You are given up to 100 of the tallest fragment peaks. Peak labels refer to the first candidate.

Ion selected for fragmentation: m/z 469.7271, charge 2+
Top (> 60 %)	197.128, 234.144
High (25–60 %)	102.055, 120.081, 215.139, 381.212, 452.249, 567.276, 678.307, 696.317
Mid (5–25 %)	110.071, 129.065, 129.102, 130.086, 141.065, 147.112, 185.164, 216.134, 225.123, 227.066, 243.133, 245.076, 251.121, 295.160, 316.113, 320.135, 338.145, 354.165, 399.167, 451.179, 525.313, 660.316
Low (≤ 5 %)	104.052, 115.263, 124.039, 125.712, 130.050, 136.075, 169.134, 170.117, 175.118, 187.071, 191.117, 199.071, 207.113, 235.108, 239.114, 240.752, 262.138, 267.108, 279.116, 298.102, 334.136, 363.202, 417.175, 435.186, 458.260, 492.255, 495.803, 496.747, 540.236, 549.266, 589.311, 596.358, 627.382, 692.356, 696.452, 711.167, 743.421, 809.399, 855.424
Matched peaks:
- 234.144: y2
- 696.317: y6
- 215.139: a2
- 567.276: y5
- 678.307: y6-18
- 381.212: y3
- 452.249: y4
- 102.055: a1
- 120.081: Imm-F
- 147.112: y1
- 129.102: y1-18
- 225.123: b2-18
- 216.134: y2-18
- 245.076: internal ED
- 316.113: internal EDA
- 243.133: b2
- 130.086: y1-17
- 227.066: internal ED-18
- 354.165: b3-18
- 298.102: internal EDA-18
- 363.202: y3-18
- 549.266: y5-18
- 809.399: y7
- 334.136: internal DAF
- 187.071: internal DA
- 235.108: internal FS
- 207.113: internal FS-28
Candidate: ELEDAFSK - near certain
Modified residues: none | Precursor mass error: +0.4 ppm | Backbone bonds with an ion: 7 of 7 | Precursor neutral mass: 937.440 Da

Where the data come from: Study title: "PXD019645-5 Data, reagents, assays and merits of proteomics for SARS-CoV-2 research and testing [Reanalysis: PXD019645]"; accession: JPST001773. Deep-scale proteomes of cell line models used in SARS-CoV-2 research (Calu-3, Caco-2, ACE2-transfected A549, Vero E6) and proteome changes upon viral infection of Vero E6 cells, reanalysed here. Proteins were cut into peptides with trypsin. Acquisition was done on Orbitrap Fusion Lumos.